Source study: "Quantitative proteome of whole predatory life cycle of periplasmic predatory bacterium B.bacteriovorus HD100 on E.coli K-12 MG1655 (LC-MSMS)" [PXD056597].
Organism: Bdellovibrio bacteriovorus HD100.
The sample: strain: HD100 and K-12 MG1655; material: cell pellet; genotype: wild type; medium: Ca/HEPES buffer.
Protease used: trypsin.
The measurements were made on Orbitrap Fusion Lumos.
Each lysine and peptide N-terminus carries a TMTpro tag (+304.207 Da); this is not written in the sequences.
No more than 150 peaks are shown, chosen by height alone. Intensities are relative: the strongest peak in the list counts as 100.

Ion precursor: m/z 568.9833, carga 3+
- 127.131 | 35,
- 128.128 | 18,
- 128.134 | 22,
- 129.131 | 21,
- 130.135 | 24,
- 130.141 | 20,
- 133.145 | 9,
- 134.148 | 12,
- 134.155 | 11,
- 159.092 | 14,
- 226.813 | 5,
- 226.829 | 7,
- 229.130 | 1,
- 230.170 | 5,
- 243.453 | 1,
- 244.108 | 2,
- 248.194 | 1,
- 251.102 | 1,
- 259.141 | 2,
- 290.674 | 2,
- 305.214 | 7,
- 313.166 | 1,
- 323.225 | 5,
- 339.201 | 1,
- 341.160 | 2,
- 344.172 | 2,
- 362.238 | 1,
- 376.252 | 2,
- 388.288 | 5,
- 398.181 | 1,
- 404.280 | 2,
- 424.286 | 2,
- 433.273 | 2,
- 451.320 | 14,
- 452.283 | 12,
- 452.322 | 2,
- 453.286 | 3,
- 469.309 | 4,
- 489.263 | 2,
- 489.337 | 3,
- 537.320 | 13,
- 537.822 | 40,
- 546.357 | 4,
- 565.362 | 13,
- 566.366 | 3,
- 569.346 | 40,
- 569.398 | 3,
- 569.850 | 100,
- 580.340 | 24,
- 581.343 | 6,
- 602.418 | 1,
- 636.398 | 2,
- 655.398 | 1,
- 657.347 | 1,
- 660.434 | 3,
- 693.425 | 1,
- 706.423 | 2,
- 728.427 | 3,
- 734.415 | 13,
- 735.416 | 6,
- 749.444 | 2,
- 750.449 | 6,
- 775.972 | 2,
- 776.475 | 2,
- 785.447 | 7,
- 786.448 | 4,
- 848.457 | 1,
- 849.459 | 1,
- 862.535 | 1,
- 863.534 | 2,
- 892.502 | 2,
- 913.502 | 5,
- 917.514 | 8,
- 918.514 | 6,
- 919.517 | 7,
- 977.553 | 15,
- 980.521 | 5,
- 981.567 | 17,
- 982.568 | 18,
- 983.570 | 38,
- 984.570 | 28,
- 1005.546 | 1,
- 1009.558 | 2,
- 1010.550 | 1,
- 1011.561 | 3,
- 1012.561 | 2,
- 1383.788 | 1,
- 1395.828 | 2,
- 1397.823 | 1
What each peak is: 127.13 [reporter], 128.13 [reporter], 128.13 [reporter], 129.13 [reporter], 130.14 [reporter], 130.14 [reporter], 133.15 [reporter], 134.15 [reporter], 134.16 [reporter], 159.09 [W immonium], 305.21 [cleaved tag], 341.16 [internal PGW], 398.18 [internal PGWG], 424.29 [a1], 451.32 [y1], 452.28 [b1], 452.32 [y1+i], 453.29 [b1+i], 565.36 [y2], 566.37 [y2+i], 580.34 [b2], 581.34 [b2+i], 728.43 [y3], 734.42 [b4], 735.42 [b4+i], 785.45 [y4], 786.45 [y4+i]
Match: FQPGWGYNK
Estimated probability: 99%
Other possibilities: nothing close
Intensity explained: 41% | Observed mass: 1703.928 Da | Order not shown by the fragments: P3-G4
Further peaks fit a co-eluting peptide: GAIFGLTR [z=2] - 433.27 [b2], 546.36 [b3], 693.43 [b4], 706.42 [y6], 750.45 [b5], 863.53 [b6]